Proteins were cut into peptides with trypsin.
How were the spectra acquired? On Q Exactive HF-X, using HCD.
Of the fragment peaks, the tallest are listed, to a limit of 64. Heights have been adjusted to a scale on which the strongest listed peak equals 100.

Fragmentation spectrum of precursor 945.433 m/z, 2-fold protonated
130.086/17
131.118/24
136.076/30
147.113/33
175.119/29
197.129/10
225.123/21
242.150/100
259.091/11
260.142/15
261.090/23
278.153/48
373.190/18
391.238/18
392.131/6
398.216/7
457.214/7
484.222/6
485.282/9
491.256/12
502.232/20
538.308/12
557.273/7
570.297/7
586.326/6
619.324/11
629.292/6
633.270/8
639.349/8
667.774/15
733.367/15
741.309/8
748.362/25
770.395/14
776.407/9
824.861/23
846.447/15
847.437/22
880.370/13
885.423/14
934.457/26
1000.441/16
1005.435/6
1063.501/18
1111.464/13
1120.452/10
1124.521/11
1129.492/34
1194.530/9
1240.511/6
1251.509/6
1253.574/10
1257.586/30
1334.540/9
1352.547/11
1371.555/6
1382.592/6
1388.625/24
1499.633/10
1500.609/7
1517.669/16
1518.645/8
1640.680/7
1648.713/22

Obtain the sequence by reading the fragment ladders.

The precursor at m/z 945.433, charge 2+, has a neutral mass of 1888.851 Da.

From a start of water plus a proton (19.018), the y ions read from the C-terminal end:
y1 147.113: +128.095 = K
y2 278.153: +131.040 = M
y3 391.238: +113.085 = L/I
y4 538.308: +147.070 = F
y5 639.349: +101.041 = T
y6 770.395: +131.046 = M
y7 885.423: +115.028 = D
y8 1000.441: +115.018 = D
y9 1129.492: +129.051 = E
y10 1257.586: +128.094 = K
y11 1388.625: +131.039 = M
y12 1517.669: +129.044 = E
y13 1648.713: +131.044 = M
Final y -> MH+: 241.15 = a gap that fits L/I + Q (order open)

From the N-terminus, the b series, with one proton (1.007) as its origin:
b2 242.150: +241.143 = a gap that fits L/I + Q (order open)
b3 373.190: +131.040 = M
b4 502.232: +129.042 = E
b5 633.270: +131.038 = M
b(n) 1005.435: +372.165 = a mass that would fit W + W
b(n) 1120.452: +115.017 = D
b(n) 1251.509: +131.057 = M
b(n) 1352.547: +101.038 = T
b(n) 1499.633: +147.086 = F
Between the last b ion and the whole peptide (MH+ - H2O): 372.22 = an unread stretch

Sequence with mass gaps: [gap 241.143]MEMKEDDMTFLMK. Each L may be isoleucine.

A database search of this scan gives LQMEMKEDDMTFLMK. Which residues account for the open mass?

241.143 Da is LQ, whose residues add up to 241.143.
Calculated mass 1888.844 Da; observed 1888.851 Da.

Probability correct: 0.99
Labelled peaks: 130.086 is y1-NH3; 147.113 is y1; 225.123 is b2-NH3; 242.150 is b2; 260.142 is y2-H2O; 261.090 is ME internal; 278.153 is y2; 373.190 is b3; 391.238 is y3; 392.131 is MEM internal; 484.222 is b4-H2O; 502.232 is b4; 538.308 is y4; 629.292 is y10^2+; 633.270 is b5; 639.349 is y5; 667.774 is b11-H2O^2+; 741.309 is b12-H2O^2+; 770.395 is y6; 824.861 is y13^2+; 880.370 is y14-NH3^2+; 885.423 is y7; 1000.441 is y8; 1005.435 is b8; 1111.464 is y9-H2O; 1120.452 is b9; 1129.492 is y9; 1251.509 is b10; 1257.586 is y10; 1334.540 is b11-H2O; 1352.547 is b11; 1388.625 is y11; 1499.633 is b12; 1517.669 is y12; 1648.713 is y13